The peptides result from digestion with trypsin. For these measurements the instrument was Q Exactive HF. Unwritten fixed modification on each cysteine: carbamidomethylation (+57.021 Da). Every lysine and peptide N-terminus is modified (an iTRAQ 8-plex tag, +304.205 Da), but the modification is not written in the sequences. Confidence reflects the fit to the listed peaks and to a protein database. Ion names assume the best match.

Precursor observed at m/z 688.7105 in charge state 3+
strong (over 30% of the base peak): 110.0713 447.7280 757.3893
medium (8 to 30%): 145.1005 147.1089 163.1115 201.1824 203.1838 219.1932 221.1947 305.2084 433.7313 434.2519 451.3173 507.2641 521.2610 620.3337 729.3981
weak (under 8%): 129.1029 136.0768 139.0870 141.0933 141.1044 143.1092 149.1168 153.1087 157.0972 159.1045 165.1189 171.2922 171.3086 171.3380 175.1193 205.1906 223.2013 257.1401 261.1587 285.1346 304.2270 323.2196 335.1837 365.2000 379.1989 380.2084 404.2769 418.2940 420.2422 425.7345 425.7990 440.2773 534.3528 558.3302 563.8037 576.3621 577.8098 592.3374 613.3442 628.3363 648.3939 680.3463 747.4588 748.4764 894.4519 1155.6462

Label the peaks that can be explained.
110.0713: imm H, 257.1401: internal HF-CO, 261.1587: internal FL, 285.1346: internal HF, 379.1989: b3++, 434.2519: b1, 447.7280: b4++, 451.3173: y1, 521.2610: b5++, 534.3528: y2-CH4SO, 577.8098: b6++, 592.3374: a2, 620.3337: b2, 648.3939: y3-CH4SO, 729.3981: a3, 747.4588: y4-CH4SO, 757.3893: b3, 894.4519: b4

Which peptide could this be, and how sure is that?
EWHHFLVVNM(+15.99)K
Probability correct: 0.98
Runners-up: -

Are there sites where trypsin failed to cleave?
No site was missed.